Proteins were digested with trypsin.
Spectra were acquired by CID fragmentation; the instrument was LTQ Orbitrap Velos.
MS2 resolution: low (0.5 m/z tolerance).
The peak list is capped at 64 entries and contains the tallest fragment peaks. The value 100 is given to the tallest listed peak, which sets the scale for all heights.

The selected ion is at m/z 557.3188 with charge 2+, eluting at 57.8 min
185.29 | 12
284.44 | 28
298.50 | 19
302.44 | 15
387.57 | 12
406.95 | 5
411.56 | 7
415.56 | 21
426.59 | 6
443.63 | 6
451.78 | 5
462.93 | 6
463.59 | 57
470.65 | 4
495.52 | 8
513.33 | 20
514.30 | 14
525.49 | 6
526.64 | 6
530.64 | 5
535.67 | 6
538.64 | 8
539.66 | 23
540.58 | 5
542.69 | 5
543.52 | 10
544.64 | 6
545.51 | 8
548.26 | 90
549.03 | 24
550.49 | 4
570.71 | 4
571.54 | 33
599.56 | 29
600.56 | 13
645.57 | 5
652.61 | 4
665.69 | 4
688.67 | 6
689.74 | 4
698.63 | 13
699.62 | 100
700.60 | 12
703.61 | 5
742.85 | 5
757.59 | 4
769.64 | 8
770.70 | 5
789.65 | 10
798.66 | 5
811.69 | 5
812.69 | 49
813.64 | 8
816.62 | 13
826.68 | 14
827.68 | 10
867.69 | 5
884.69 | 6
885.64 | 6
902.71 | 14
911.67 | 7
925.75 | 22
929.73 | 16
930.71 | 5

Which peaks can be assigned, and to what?
185.29 (y1), 298.50 (y2), 411.56 (y3), 571.54 (y4), 699.62 (y5), 812.69 (y6), 406.95 (y6++), 925.75 (y7), 463.59 (y7++), 302.44 (b3), 415.56 (b4), 543.52 (b5), 703.61 (b6), 816.62 (b7), 929.73 (b8), 284.44 (b3-H2O), 525.49 (b5-H2O), 798.66 (b7-H2O), 911.67 (b8-H2O), 548.26 (precursor-H2O++), 700.60 (y5 13C), 813.64 (y6 13C), 930.71 (b8 13C)

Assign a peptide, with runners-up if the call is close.
1. STLIQC[Carbamidomethyl]LIR[Label:13C(6)15N(4)]	confident

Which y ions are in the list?
y1, y2, y3, y4, y5, y6 and y7.

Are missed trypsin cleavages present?
Zero missed sites.

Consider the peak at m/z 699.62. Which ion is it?
m/z 699.62 is due to y5, that is, the last 5 residues (QCLIR), charge 1+.